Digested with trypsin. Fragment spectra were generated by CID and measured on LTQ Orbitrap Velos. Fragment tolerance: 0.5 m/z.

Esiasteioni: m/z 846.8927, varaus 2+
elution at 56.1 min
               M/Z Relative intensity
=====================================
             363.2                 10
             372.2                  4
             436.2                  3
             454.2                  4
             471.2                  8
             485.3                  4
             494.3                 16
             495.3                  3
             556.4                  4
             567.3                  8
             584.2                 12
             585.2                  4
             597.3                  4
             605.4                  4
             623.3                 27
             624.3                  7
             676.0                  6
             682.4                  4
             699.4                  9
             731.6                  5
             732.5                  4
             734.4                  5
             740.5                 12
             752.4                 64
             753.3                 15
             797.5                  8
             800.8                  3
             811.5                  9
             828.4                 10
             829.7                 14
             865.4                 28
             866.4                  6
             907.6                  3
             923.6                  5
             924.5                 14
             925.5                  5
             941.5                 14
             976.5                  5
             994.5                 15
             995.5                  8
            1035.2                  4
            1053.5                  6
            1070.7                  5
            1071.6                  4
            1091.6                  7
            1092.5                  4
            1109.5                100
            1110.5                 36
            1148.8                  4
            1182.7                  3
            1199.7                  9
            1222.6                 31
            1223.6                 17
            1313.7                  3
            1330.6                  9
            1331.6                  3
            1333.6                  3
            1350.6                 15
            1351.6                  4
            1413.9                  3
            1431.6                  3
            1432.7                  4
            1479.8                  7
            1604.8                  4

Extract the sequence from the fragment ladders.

Precursor m/z 846.8927 at 2+ works out to 1691.771 Da neutral mass.

y series, C-terminal residue first, counted from water plus a proton (19.018):
y? 363.2: +344.2 = unidentified residues
y? 494.3: +131.1 = M
y? 623.3: +129.0 = E
y? 752.4: +129.1 = E
y? 865.4: +113.0 = L/I
y? 994.5: +129.1 = E
y? 1109.5: +115.0 = D
y? 1222.6: +113.1 = L/I
y? 1350.6: +128.0 = K/Q
y? 1479.8: +129.2 = E
From the final y ion to the full peptide (MH+): 213.0 = tentatively G + R, or N + V, order unknown

Start at 1.007 (a proton) and follow the b series from the N-terminus:
b? 471.2: +470.2 = unidentified residues
b? 584.2: +113.0 = L/I
b? 699.4: +115.2 = D
b? 828.4: +129.0 = E
b? 941.5: +113.1 = L/I
b? 1199.7: +258.2 = possibly E + E
b? 1330.6: +130.9 = M
b? 1431.6: +101.0 = T
Difference between MH+ less water and the last b ion: 243.2 = tentatively D + K/Q, or E + N, or G + W, or R + S, order unknown

Result: [213.0 Da]E(K/Q)LDELEEMT[243.2 Da], incomplete where a mass is shown. Leu and Ile weigh the same, so both are written L.

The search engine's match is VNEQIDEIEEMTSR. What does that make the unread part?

- VN: calculated 213.111, observed 213.0
- SR: calculated 243.133, observed 243.2
The peptide's calculated mass is 1691.767 Da.

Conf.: confident
Labelled peaks: 363.2 is y3+; 454.2 is b4-NH3+; 471.2 is b4+; 494.3 is y4+; 495.3 is y4+ M+1; 556.4 is a5+; 567.3 is b5-NH3+; 584.2 is b5+; 585.2 is b5+ M+1; 605.4 is y5-H2O+; 623.3 is y5+; 624.3 is y5+ M+1; 676.0 is y11++; 682.4 is b6-NH3+; 699.4 is b6+; 734.4 is y6-H2O+; 740.5 is y12++; 752.4 is y6+; 753.3 is y6+ M+1; 797.5 is y13++; 811.5 is b7-NH3+; 828.4 is b7+; 865.4 is y7+; 866.4 is y7+ M+1; 923.6 is b8-H2O+; 924.5 is b8-NH3+; 925.5 is b8-NH3+ M+1; 941.5 is b8+; 976.5 is y8-H2O+; 994.5 is y8+; 995.5 is y8+ M+1; 1053.5 is b9-NH3+; 1091.6 is y9-H2O+; 1109.5 is y9+; 1110.5 is y9+ M+1; 1182.7 is b10-NH3+; 1199.7 is b10+; 1222.6 is y10+; 1223.6 is y10+ M+1; 1313.7 is b11-NH3+; 1330.6 is b11+; 1331.6 is b11+ M+1; 1333.6 is y11-NH3+; 1350.6 is y11+; 1351.6 is y11+ M+1; 1431.6 is b12+; 1479.8 is y12+